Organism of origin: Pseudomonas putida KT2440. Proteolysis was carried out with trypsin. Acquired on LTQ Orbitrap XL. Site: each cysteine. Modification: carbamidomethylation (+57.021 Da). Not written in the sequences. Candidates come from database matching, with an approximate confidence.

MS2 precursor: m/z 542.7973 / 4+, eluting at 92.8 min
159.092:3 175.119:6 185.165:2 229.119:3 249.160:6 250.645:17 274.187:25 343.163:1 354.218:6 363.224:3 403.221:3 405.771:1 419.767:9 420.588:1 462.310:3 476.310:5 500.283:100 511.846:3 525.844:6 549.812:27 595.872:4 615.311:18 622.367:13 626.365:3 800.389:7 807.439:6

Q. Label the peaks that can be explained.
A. y1 +R (175.119) | y2 +V (274.187) | y4 +PE (500.283) | y4 2+ (250.645) | y5 +D (615.311) | y7 +GQ (800.389) | b7 2+ (363.224) | b8 2+ +I (419.767) | b9 2+ +L (476.310) | b10 2+ +V (525.844) | b7-H2O 2+ (354.218) | b12-H2O 2+ (595.872) | internal-EV (229.119)

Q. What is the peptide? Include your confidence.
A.
* ARGVNKVILVGTCGQDPEVR - 99%

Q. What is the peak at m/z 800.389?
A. m/z 800.389 is assigned as y7, that is, the last 7 residues (GQDPEVR), charge 1+.